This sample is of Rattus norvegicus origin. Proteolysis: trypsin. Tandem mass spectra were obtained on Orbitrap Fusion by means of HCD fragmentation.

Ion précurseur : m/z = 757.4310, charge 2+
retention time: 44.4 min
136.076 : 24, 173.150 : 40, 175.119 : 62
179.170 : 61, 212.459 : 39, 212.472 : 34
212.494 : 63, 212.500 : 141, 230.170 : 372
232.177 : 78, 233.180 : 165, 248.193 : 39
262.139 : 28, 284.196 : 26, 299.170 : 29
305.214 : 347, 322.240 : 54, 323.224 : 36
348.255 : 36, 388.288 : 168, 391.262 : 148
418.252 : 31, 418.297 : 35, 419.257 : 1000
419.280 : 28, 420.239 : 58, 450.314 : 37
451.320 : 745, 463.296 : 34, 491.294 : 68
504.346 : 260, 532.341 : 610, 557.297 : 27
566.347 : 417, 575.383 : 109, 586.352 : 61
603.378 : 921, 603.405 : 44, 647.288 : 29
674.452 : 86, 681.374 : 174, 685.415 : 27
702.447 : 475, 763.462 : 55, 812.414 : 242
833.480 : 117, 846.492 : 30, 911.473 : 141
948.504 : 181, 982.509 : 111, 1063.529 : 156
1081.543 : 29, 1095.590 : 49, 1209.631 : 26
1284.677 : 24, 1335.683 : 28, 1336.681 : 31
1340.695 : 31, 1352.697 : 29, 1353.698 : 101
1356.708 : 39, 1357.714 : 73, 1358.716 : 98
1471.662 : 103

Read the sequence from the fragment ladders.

The 2+ precursor at m/z 757.4310 corresponds to a neutral mass of 1512.847 Da.

The y series goes from the C-terminus, and its starting value is water plus a proton (19.018):
y1 451.320: +432.302 = K(+304.21)
y2 566.347: +115.027 = D
y3 681.374: +115.027 = D
y4 812.414: +131.040 = M
y5 911.473: +99.059 = V
What is left from the last y ion to MH+: 602.38 = a gap, left open

For the b series, read from the N-terminus and start from a proton (1.007):
b1 419.257: +418.250 = N with the terminal +304.21
b2 532.341: +113.084 = L/I
b3 603.378: +71.037 = A
b4 702.447: +99.069 = V
b5 833.480: +131.033 = M
The whole peptide (MH+ - H2O) lies 662.36 above the last b ion, matching a gap, left open

Matched peptide: (+304.21)-NLAVMDDK(+304.21). Calculated mass: 1512.847 Da. The masses do not tell L from I, so that choice is not read from the ladders.

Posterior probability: 99%
Explained peaks: 419.257 b1, 603.378 b3, 451.320 y1, 532.341 b2, 702.447 b4, 566.347 y2, 305.214 cleaved tag, 504.346 a2, 812.414 y4, 681.374 y3, 391.262 a1, 911.473 y5, 833.480 b5, 575.383 a3, 674.452 a4, 586.352 b3-NH3, 685.415 b4-NH3, 284.196 internal-LAV